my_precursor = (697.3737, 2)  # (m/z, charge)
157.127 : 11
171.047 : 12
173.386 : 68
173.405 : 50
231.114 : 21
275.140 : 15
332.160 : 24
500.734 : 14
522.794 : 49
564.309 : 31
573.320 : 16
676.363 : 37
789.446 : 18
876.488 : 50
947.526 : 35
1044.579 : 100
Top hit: FTTPASLAVDLMK - 0.99
PTMs: none
Elemental formula: C63H104N14O19S
Calculated mass: 1392.7323 Da
Error: +0.4 ppm
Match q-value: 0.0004
Taxon: Ferrimicrobium acidiphilum
Peptide ends: one end was not made by the enzyme
Ion assignments:
ion	m/z
b2-H2O	231.11
b3-H2O	332.16
y10++	522.79
y11-H2O++	564.31
y11++	573.32
y8	876.49
y9	947.53
y10	1044.58

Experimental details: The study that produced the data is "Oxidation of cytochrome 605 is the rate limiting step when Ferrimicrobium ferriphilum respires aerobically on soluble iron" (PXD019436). Species of origin: Ferrimicrobium acidiphilum DSM 19497. Proteolysis was carried out with trypsin. Mass spectrometer: Orbitrap Fusion. Fragmentation method: HCD.